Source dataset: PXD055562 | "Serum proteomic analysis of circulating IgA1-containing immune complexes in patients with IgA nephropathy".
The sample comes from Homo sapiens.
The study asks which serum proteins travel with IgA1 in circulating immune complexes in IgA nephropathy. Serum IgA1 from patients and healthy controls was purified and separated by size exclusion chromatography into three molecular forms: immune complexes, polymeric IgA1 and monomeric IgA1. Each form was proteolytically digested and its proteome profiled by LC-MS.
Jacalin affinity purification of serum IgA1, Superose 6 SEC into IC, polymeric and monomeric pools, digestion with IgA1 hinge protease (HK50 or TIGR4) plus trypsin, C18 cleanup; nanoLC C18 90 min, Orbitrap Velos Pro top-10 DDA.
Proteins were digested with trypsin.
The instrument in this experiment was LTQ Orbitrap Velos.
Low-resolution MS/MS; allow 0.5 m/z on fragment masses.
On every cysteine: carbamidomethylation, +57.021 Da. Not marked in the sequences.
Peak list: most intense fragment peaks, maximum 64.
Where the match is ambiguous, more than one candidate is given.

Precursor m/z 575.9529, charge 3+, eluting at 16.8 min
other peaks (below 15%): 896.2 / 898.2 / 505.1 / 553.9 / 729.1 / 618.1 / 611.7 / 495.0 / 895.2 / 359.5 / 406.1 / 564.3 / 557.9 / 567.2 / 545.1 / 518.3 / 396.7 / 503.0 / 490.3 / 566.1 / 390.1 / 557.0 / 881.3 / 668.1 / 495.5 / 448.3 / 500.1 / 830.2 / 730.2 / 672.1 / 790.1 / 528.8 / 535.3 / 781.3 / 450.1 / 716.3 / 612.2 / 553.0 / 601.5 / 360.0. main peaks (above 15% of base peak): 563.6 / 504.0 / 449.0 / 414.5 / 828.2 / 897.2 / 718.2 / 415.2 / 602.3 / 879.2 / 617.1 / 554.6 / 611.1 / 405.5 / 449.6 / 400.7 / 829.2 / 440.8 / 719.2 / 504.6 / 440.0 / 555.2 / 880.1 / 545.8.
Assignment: VTAEMEGKYVINM(+15.99)PK
Reliability: 35%
Neutral mass: 1724.837 Da
Fragment matches: b7++ 359.5; b8-H2O++ 414.5; y7++ 440.8; y8++ 504.6; b10++ 554.6; b11-H2O++ 602.3; b11++ 611.1; b12++ 668.1; b7+ 718.2; b7+ isotope 719.2; b14++ 790.1